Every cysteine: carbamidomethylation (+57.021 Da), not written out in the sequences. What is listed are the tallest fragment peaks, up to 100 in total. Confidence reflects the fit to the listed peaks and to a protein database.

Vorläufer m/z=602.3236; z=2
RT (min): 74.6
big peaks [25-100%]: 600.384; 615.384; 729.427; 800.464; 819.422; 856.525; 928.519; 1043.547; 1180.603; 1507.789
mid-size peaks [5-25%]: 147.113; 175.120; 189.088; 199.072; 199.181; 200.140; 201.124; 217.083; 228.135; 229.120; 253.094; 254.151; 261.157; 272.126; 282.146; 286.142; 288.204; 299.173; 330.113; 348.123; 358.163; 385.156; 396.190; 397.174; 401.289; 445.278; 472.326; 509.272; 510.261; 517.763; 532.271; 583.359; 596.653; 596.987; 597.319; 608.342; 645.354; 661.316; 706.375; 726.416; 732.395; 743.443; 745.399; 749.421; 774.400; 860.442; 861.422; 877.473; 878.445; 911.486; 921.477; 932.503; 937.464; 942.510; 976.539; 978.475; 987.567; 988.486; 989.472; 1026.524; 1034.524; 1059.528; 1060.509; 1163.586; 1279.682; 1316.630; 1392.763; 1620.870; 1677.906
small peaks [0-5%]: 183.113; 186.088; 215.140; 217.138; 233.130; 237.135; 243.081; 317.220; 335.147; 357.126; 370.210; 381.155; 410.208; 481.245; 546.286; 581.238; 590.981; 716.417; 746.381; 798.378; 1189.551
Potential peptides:
  DTMLQGLQAVK 99%
Calculated mass: 1202.6329 Da; Precursor error: -0.2 ppm; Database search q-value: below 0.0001; Precursor neutral mass: 1202.633 Da
Peak identities: 615.384 -> y6; 856.525 -> y8; 743.443 -> y7; 726.416 -> y7-NH3; 330.113 -> b3-H2O; 147.113 -> y1; 348.123 -> b3; 217.083 -> b2; 987.567 -> y9; 189.088 -> a2; 199.072 -> b2-H2O; 445.278 -> y4; 317.220 -> y3
Probably co-isolated: QGIDLVHDQAEQAILR, 3+, precursor 602.66. Ions: 175.120 -> y1; 186.088 -> b2; 288.204 -> y2; 299.173 -> b3; 401.289 -> y3; 472.326 -> y4; 600.384 -> y5; 729.427 -> y6; 800.464 -> y7; 878.445 -> b8; 928.519 -> y8; 1043.547 -> y9; 1180.603 -> y10; 1279.682 -> y11; 1392.763 -> y12; 1507.789 -> y13; 1620.870 -> y14; 1677.906 -> y15

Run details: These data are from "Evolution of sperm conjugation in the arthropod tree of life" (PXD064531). Sample conditions: organism: Cuerna striata; material: spermatostyles (pooled from several males); extract: SDS-PAGE gel slice, in-gel tryptic digest; fraction: gel slice 2. Digestion: trypsin. Data were collected on Orbitrap Fusion Lumos.